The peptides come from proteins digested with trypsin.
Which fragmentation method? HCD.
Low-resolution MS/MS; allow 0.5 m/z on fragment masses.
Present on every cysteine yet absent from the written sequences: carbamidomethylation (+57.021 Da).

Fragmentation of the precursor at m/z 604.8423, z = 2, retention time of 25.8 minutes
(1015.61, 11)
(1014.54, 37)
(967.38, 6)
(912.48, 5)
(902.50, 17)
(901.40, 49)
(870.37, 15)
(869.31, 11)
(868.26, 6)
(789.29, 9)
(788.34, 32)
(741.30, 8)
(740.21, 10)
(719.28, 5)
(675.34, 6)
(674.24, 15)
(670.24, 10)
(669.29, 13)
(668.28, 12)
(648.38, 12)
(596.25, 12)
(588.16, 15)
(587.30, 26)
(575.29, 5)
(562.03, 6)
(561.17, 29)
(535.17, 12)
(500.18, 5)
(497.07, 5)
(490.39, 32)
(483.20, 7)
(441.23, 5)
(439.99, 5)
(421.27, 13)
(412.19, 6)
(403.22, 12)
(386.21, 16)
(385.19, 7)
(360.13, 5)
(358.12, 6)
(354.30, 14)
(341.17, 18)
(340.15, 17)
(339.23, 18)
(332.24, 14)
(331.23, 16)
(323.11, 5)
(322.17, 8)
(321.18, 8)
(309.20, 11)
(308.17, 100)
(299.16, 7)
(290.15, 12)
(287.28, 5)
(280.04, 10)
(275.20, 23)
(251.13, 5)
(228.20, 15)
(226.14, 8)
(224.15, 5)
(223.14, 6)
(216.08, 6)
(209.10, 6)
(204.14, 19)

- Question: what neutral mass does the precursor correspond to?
  Subtract 1.00728 from the m/z and multiply the result by 2: 1207.670 Da.

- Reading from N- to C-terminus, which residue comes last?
  Lysine, written K.

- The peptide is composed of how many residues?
  The peptide has 12 residues.

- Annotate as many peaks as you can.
  204.14 is y2; 275.20 is y3; 490.39 is y5; 561.17 is y6; 674.24 is y7; 788.34 is y8; 901.40 is y9; 1014.54 is y10; 308.17 is b3; 421.27 is b4; 535.17 is b5; 648.38 is b6; 719.28 is b7; 385.19 is y4-18; 290.15 is b3-18; 280.04 is a3; 403.22 is y4 or b4-18; 562.03 is y6 iso1; 675.34 is y7 iso1; 789.29 is y8 iso1; 902.50 is y9 iso1; 1015.61 is y10 iso1

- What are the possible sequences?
  GHIINIASQAGK
Chance of being right: 0.99

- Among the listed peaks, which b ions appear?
  b3, b4, b5, b6 and b7.

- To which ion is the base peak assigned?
  At m/z 308.17: b3, corresponding to the first 3 residues (GHI), charge 1+.